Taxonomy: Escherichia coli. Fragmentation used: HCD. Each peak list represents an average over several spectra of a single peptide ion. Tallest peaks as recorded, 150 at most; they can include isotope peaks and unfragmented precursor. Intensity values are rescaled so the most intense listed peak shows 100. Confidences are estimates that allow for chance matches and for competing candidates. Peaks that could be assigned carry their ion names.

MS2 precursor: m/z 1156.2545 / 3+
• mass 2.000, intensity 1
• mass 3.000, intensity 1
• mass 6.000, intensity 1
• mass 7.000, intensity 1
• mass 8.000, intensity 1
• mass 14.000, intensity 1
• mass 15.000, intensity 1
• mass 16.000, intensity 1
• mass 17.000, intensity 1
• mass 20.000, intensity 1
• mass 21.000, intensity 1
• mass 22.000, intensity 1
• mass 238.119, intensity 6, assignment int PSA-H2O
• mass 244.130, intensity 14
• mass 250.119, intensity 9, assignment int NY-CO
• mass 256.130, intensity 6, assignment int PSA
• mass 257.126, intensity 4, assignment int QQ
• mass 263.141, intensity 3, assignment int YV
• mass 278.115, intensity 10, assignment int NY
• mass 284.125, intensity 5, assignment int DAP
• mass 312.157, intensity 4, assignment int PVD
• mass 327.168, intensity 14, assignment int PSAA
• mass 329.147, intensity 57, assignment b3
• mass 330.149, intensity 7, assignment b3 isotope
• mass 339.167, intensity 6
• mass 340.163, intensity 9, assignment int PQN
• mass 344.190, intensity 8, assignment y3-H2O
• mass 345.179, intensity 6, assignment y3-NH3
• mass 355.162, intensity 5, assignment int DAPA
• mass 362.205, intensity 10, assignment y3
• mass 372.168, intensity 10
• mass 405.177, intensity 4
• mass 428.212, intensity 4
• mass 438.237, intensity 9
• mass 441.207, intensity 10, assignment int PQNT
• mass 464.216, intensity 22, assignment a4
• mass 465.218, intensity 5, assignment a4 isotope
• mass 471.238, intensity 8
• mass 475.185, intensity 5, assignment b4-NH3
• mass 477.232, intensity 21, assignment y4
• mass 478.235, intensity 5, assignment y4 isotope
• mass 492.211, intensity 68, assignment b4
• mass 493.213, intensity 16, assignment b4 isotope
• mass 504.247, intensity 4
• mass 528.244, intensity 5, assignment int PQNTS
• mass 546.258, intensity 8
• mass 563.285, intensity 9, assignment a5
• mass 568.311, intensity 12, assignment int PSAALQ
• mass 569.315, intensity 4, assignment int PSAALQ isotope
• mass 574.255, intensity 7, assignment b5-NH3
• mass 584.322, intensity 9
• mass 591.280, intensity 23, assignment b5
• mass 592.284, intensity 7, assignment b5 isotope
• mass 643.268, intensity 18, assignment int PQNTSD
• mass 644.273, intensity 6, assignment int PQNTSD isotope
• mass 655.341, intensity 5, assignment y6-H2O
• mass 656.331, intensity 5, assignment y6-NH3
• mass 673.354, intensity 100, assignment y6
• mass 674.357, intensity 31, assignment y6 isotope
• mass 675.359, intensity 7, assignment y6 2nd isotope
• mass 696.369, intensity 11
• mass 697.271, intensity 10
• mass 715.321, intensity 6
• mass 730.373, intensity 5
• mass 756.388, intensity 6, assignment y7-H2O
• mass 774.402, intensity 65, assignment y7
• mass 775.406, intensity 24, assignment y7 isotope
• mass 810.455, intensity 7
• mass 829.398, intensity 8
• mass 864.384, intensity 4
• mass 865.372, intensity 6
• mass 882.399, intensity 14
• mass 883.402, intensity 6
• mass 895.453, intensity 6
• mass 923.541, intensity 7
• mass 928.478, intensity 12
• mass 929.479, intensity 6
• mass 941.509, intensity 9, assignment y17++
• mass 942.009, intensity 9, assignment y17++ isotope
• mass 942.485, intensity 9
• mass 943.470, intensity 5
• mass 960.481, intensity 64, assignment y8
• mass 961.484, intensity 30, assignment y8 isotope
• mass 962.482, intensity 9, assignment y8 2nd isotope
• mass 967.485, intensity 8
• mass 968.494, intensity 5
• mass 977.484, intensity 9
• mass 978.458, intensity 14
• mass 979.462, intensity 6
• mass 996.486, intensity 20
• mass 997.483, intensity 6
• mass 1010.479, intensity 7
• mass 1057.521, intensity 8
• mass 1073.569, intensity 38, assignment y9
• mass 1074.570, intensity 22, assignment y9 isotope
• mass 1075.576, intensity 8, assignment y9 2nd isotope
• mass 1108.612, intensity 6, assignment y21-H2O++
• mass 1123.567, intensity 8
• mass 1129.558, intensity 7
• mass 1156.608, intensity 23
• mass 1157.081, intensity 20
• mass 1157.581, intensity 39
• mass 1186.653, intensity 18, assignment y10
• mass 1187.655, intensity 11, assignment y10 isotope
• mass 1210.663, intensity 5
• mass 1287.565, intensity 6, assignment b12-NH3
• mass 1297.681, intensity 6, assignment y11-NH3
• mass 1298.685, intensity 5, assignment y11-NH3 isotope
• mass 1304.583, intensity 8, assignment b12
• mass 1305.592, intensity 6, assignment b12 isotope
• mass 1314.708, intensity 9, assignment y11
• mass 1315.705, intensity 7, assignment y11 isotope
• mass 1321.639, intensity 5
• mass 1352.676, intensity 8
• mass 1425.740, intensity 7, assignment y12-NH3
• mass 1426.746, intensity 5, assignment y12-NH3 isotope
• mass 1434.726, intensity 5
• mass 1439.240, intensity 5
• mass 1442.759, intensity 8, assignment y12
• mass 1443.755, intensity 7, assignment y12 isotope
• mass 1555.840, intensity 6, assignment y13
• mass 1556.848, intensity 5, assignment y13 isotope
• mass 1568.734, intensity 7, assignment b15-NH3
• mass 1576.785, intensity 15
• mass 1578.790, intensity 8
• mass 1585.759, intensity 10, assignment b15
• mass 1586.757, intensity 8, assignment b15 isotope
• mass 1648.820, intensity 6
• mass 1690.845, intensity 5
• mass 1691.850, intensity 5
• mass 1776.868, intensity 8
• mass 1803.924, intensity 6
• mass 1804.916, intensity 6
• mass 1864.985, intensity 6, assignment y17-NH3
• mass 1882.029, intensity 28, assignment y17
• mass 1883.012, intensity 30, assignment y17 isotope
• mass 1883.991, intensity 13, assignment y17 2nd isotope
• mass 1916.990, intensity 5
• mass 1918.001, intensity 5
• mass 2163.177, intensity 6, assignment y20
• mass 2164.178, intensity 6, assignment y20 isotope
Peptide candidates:
* DVNYVPQNTSDAPAIPSAALQQLIWTPVDQSK (probable)
Modified residues: none
Monoisotopic mass: 3465.7416 Da
Residues the ladder does not order: D1-N3, P6-A12, P13-I15, P16-A19, P27-V28, Q30-K32